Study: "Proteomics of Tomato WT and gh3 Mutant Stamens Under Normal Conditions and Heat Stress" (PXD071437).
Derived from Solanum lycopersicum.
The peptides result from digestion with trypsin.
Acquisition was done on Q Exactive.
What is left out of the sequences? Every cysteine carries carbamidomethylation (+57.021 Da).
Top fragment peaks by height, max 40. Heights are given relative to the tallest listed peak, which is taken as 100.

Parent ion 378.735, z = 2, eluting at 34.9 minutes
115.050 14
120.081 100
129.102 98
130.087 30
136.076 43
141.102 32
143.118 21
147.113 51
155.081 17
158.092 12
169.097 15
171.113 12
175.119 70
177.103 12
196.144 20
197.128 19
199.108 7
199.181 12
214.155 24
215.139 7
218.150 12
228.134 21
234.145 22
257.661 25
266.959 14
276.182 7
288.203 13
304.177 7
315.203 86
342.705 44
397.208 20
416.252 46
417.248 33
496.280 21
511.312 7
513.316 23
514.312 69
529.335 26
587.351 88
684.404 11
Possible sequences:
#1 GGLITPAK - 99%
Modified residues: none; Molecular formula: C34H61N9O10; Bond coverage: 6 of 7; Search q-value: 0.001; Protein match: Nop domain-containing protein (LOC101263757, A0A3Q7J2J4); Residues: 424-431; Species: Solanum lycopersicum
Annotation:
| m/z | ion |
|---|---|
| 115.050 | b2 |
| 129.102 | y1-H2O |
| 130.087 | y1-NH3 |
| 147.113 | y1 |
| 218.150 | y2 |
| 228.134 | b3 |
| 315.203 | y3 |
| 416.252 | y4 |
| 529.335 | y5 |